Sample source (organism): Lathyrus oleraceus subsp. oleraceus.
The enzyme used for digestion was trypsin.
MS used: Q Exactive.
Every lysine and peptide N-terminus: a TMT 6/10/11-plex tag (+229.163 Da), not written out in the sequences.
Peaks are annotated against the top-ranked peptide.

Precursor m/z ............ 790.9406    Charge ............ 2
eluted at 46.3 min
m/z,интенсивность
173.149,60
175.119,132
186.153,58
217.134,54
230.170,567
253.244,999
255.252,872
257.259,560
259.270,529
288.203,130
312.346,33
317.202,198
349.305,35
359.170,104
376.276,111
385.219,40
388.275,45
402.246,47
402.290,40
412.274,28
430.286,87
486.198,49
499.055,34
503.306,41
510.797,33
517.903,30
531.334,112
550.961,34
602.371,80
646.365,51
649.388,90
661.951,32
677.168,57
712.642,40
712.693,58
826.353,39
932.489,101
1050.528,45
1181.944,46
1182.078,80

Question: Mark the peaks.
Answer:
m/z 376.276: y(1)
m/z 649.388: y(3)
m/z 317.202: b(1)
m/z 430.286: b(2)
m/z 531.334: b(3)
m/z 602.371: b(4)
m/z 932.489: b(7)
m/z 412.274: b(2)-H2O
m/z 402.290: a(2)
m/z 230.170: intact tag

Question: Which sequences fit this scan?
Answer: SLTATNDSWK, 99%

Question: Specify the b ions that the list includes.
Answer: b1, b2, b3, b4 and b7.

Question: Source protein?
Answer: Protein LURP-one-related 15 (KIW84_060722, A0A9D5A5K7, Pisum sativum), residues 82 to 91.

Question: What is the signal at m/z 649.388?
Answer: What appears at m/z 649.388 is y(3), namely the last 3 residues (SWK), charge 1+.